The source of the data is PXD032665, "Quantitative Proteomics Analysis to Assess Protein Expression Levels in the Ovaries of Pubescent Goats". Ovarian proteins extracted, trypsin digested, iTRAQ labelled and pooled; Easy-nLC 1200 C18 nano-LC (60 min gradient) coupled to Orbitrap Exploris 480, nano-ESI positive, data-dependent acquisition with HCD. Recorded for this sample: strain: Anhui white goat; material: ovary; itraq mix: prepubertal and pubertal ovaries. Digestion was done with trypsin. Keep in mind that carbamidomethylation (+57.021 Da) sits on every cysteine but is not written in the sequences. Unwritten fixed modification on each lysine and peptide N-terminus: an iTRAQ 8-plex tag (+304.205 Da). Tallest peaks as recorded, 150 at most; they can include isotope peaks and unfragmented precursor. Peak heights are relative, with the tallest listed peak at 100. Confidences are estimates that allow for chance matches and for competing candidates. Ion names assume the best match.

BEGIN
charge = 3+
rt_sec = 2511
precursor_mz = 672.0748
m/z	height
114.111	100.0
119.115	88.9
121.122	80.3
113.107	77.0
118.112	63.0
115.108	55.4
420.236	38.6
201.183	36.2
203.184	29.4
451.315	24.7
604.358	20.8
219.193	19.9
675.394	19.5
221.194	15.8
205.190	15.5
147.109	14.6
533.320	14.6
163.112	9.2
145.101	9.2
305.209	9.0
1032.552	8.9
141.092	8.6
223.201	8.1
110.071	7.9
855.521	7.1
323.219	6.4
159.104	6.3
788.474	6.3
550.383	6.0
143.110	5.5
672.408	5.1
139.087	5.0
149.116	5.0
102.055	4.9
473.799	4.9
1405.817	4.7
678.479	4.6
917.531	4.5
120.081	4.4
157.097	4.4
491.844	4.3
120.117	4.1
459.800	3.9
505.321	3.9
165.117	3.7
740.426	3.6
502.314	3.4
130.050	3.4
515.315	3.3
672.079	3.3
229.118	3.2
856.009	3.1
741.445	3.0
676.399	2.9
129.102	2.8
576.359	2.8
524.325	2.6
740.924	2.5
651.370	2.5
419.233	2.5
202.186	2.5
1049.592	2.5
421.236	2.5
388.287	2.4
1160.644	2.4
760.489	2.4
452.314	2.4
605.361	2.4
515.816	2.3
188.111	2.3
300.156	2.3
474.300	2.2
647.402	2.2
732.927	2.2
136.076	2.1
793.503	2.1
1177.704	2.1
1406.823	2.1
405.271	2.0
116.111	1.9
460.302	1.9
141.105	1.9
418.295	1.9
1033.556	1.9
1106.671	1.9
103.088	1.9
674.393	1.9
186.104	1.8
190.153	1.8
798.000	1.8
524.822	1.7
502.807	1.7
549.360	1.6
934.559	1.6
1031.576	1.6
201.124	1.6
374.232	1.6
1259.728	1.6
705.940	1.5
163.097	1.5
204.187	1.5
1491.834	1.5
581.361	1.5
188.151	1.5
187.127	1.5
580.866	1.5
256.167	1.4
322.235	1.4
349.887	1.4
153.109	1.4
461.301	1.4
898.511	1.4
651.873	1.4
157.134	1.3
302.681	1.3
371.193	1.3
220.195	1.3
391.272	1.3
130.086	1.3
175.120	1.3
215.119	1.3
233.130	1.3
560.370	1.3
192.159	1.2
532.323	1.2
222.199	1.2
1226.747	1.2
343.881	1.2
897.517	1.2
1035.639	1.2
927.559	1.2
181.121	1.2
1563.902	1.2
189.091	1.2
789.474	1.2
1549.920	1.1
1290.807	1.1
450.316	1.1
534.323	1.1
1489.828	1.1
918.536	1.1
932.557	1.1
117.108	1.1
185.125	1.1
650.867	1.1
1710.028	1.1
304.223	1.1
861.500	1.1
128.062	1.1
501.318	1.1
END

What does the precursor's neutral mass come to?
Mass (neutral) 2013.203 Da, computed as (m/z − 1.00728) × 3.

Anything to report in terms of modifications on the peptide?
No.

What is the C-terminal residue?
K = lysine.

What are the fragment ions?
ion	m/z
y1	451.32
y2	550.38
y3++	491.84
y4++	549.36
y5	1226.75
y7++	705.94
y9++	798.00
b1	420.24
b2	533.32
b3	604.36
b4	675.39
b5	788.47
b6	917.53
b7	1032.55
b8++	732.93
b9	1563.90
b2-H2O	515.32
a2	505.32
a3	576.36
a4	647.40
precursor+++	672.08
internal LAA	256.17
immonium E	102.06
whole tag	305.21
tag reporter	113.11
tag reporter	114.11
tag reporter	115.11
tag reporter	116.11
tag reporter	117.11
tag reporter	118.11
tag reporter	119.12
tag reporter	120.12
tag reporter	121.12
b1 M+1	421.24
y1 M+1	452.31
b2 M+1	534.32
b3 M+1	605.36
precursor+++ M+1	672.41
b4 M+1	676.40
b5 M+1	789.47
b6 M+1	918.54
b7 M+1	1033.56

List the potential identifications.
DLAALEDKVK
Probability correct: 0.90

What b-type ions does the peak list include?
b1, b2, b3, b4, b5, b6, b7, b8 and b9.

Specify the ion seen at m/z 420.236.
m/z 420.236 is labelled b1, which refers to the first residue (D), charge 1+.